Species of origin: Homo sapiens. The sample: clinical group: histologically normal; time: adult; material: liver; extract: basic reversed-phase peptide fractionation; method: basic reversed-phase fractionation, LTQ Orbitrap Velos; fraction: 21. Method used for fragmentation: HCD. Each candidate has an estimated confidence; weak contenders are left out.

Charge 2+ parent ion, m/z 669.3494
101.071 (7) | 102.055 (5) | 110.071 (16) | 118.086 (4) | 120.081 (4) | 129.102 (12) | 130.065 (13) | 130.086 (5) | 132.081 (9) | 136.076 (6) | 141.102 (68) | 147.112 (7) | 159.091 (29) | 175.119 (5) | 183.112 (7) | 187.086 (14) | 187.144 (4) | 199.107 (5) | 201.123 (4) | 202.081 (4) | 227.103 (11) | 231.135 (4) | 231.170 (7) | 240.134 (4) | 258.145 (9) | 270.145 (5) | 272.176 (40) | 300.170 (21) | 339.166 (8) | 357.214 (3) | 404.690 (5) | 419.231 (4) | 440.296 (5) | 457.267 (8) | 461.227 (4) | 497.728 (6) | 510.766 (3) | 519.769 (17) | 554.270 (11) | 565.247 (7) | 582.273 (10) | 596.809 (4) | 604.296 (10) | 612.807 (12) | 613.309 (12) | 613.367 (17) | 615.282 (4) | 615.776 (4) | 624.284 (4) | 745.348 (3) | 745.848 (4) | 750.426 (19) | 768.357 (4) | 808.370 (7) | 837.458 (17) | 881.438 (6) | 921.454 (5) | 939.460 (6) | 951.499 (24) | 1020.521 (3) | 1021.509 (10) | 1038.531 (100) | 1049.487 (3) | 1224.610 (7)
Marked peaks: {"118.086": "y1", "231.170": "y2", "457.267": "y4", "613.367": "y5", "750.426": "y6", "837.458": "y7", "419.231": "y7++", "951.499": "y8", "1038.531": "y9", "519.769": "y9++", "1224.610": "y10", "612.807": "y10++", "300.170": "b2", "881.438": "b7", "554.270": "b9++", "1020.521": "y9-H2O", "1021.509": "y9-NH3", "510.766": "y9-H2O++", "604.296": "y10-NH3++", "272.176": "a2", "199.107": "internal PE-CO", "202.081": "internal SN", "227.103": "internal PE", "102.055": "immonium E", "110.071": "immonium H", "159.091": "immonium W", "613.309": "y10++ 13C"}
Sequence: LWSNSHRPELV
Confidence: high
PTMs: none; Monoisotopic mass: 1336.6888 Da; Share of listed intensity explained: 60%; Source protein: Aldo-keto reductase family 1 member C2 (AKR1C2, P52895); Residues: 85-95; Neutral mass: 1336.684 Da; Stretches of unproven order: P8-E9